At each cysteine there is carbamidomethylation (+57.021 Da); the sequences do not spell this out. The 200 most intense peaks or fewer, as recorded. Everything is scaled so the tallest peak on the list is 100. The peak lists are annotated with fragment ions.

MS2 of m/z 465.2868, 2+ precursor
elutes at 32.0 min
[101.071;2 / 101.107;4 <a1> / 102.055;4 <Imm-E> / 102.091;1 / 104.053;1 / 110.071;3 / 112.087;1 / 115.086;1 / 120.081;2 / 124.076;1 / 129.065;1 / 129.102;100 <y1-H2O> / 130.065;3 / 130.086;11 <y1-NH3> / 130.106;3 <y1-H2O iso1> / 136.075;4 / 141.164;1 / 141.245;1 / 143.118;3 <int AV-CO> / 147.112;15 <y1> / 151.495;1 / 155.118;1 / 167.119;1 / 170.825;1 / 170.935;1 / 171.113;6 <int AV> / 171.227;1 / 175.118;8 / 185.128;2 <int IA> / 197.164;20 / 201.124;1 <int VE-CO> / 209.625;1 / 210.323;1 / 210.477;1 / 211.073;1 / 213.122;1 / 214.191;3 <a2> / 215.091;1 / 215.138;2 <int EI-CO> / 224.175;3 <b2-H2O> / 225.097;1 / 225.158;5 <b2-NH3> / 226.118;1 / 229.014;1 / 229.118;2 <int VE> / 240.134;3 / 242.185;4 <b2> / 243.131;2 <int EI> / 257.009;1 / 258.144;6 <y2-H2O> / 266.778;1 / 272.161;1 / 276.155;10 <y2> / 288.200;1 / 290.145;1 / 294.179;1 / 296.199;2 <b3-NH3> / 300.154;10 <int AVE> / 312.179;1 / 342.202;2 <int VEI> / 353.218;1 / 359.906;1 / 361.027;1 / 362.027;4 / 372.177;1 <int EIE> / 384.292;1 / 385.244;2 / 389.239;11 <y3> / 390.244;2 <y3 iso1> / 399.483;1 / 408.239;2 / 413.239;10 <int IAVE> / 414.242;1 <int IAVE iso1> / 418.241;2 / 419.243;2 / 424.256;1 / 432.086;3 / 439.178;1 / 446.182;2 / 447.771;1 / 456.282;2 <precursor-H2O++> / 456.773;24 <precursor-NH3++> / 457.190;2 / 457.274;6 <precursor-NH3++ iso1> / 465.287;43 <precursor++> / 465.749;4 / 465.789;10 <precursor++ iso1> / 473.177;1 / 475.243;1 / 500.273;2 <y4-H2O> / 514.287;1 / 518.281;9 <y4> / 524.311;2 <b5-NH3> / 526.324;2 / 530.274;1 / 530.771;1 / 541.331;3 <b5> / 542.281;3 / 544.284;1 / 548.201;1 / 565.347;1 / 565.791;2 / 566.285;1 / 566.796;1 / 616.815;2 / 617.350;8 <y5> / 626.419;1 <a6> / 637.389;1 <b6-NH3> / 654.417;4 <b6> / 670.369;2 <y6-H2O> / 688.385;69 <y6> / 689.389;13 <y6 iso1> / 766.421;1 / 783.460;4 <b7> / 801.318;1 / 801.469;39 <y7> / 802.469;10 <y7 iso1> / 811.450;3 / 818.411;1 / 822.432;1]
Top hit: KIAVEIEK, probability 99%
Explained intensity: 78%
Organism: Marchantia polymorpha
Observed mass: 928.559 Da

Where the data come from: Sample origin: Marchantia polymorpha. Experimental condition: run type: fraction series; material: thallus with rhizoids; pooled conditions: Tak-1, Tak-2, Mpfer-1, Mpmri-1; extract: strong cation exchange fractionation; fraction: SCX fraction 8. The protein sample was treated with trypsin for digestion. The mass spectrometer used was Q Exactive Plus, with HCD as the fragmentation method.